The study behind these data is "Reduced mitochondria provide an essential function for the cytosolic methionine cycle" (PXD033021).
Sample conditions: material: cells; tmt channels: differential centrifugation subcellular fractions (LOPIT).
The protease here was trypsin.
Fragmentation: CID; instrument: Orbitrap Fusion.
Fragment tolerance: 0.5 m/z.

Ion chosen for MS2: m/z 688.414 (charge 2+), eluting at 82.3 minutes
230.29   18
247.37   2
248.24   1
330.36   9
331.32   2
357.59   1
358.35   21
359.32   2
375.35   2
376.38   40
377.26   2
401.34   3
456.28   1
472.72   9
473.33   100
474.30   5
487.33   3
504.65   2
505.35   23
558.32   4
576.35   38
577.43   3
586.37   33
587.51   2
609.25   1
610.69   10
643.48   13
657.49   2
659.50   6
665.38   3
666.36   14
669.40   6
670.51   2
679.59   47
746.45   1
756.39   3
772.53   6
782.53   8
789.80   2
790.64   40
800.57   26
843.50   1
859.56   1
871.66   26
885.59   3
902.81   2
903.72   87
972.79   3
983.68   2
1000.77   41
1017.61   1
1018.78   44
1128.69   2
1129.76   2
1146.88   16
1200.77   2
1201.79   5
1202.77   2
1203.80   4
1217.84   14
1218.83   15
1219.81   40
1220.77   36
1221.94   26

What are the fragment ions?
[(376.38, "y1+ +K(tmt)"), (505.35, "y2+ +E"), (576.35, "y3+ +A"), (790.64, "y5+ +TL"), (903.72, "y6+ +L"), (1018.78, "y7+ +D"), (358.35, "b1+ +(tmt)-Q"), (473.33, "b2+ +D"), (586.37, "b3+ +L"), (800.57, "b5+ +TL"), (871.66, "b6+ +A"), (1000.77, "b7+ +E"), (487.33, "y2-H2O+"), (885.59, "y6-H2O+"), (669.40, "b4-H2O+"), (782.53, "b5-H2O+"), (330.36, "a1+"), (659.50, "a4+"), (972.79, "a7+"), (679.59, "precursor-H2O++"), (377.26, "y1+ iso1"), (474.30, "b2+ iso1"), (577.43, "y3+ iso1"), (587.51, "b3+ iso1")]

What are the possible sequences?
* (tmt)-QDLTLAEK(tmt) | 0.99

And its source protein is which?
Aconitate hydratase, mitochondrial (PAPYR_5378, A0ABQ8UQ67), residues 37 to 44; it is shared, with other genes numbering 1.